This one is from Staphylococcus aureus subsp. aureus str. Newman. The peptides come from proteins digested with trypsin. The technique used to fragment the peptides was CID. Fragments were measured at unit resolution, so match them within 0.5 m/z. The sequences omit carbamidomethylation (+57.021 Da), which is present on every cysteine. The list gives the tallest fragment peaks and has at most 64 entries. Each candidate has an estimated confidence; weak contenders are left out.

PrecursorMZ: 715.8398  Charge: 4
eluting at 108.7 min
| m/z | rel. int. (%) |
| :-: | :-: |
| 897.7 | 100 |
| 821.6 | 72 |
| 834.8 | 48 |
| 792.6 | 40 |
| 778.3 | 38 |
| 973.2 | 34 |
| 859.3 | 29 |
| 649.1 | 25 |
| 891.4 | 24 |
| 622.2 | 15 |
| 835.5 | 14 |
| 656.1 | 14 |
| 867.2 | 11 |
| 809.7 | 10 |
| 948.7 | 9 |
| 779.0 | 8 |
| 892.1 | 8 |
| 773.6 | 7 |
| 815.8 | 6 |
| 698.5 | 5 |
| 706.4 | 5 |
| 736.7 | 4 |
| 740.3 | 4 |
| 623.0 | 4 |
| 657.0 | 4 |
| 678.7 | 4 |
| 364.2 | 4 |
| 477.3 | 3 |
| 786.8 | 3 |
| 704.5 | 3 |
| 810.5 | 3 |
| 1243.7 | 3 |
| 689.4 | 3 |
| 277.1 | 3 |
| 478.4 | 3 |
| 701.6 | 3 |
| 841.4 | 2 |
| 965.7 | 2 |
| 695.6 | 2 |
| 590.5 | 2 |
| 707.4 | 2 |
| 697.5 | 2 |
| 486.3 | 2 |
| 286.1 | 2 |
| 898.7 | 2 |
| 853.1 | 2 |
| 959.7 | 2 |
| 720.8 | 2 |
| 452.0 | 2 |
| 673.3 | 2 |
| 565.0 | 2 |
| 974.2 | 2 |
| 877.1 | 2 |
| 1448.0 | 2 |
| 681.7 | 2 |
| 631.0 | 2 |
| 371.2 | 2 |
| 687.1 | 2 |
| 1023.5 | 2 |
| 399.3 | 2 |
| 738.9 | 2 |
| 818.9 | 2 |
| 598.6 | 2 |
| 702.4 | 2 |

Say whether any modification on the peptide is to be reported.
Yes. Present: a heavy SILAC label on R25.

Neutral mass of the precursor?
Taking the proton mass 1.00728 off the m/z and then multiplying by 4 gives 2859.330 Da.

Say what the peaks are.
y5 (673.3), y10 (1243.7), y14++ (867.2), y15++ +Y (948.7), y19+++ (773.6), y20+++ +G (792.6), y21+++ +S (821.6), y22+++ +I (859.3), y23+++ +D (897.7), b3 +GLD (286.1), b4 +I (399.3), b5 +S (486.3), b10 (965.7), b13++ +YNF (695.6), y5-NH3 (656.1), y23-H2O+++ (891.4), b12++ or y10++ (622.2), b15++ or y13++ (809.7), y5-NH3 M+1 (657.0)

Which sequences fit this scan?
GLDISGVSHVYNFDIPQDTESYTHR[+10.0083] (firm, 99%)

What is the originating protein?
DEAD-box ATP-dependent RNA helicase CshA (cshA, Q99SH6), residues 303 to 327.

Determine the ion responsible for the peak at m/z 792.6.
At m/z 792.6: y20+++, corresponding to the last 20 residues (GVSHVYNFDIPQDTESYTHR), charge 3+.

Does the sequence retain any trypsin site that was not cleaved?
It has none.

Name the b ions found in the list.
b3, b4, b5, b10 and b13.